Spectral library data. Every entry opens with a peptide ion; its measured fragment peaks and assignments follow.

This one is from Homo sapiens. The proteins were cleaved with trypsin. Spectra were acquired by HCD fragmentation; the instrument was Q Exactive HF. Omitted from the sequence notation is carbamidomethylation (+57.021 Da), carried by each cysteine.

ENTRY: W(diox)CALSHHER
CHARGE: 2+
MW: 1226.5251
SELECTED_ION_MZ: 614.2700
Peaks
129.102 <86>
133.043 <84> = C(cam) immonium
146.060 <66>
174.055 <274>
175.119 <391> = y1
191.082 <116> = a1
197.102 <68>
202.049 <191>
209.092 <85>
219.076 <172>
236.103 <305>
260.102 <97>
270.053 <114>
271.070 <90>
288.096 <95>
289.642 <71> = y4^2
304.161 <221> = y2
342.108 <117>
359.134 <149>
362.079 <141>
379.107 <254> = b2
424.192 <68> = y3-NH3
425.218 <92> = y7^2
433.117 <81>
441.219 <355> = y3
450.144 <241> = b3
505.226 <139>
509.200 <69>
524.227 <80>
532.738 <187>
578.280 <371> = y4
596.223 <125>
597.322 <256>
605.753 <379> = prec-NH3^2
648.288 <81> = y5-NH3
665.310 <999> = y5
699.378 <229>
778.394 <590> = y6
849.431 <686> = y7
1009.462 <242> = y8
$$$$
Match confidence: fairly confident, 90%

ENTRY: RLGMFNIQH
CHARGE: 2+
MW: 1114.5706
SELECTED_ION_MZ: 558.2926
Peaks
120.080 <108> = F immonium
129.102 <107>
130.086 <48>
136.075 <79>
147.112 <61>
156.076 <999> = y1
159.091 <34>
175.118 <34>
221.103 <53>
244.164 <186>
248.112 <97>
249.097 <174>
262.116 <37> = int FN
266.123 <106> = y2-H2O
267.107 <247> = y2-NH3
284.133 <38> = y2
345.210 <72>
458.251 <135> = b4
515.316 <82>
549.788 <160>
550.278 <68>
575.273 <36>
577.325 <35> = a5
605.320 <110> = b5
655.314 <36>
691.369 <58> = a6
701.389 <45>
702.331 <56> = b6-NH3
719.362 <609> = b6
787.422 <58>
788.424 <99>
804.451 <504> = a7
832.446 <280> = b7
849.473 <84>
887.486 <43>
890.418 <35>
915.482 <49>
932.509 <368> = a8
943.481 <65> = b8-NH3
960.503 <471> = b8
$$$$
Match confidence: confident, 99%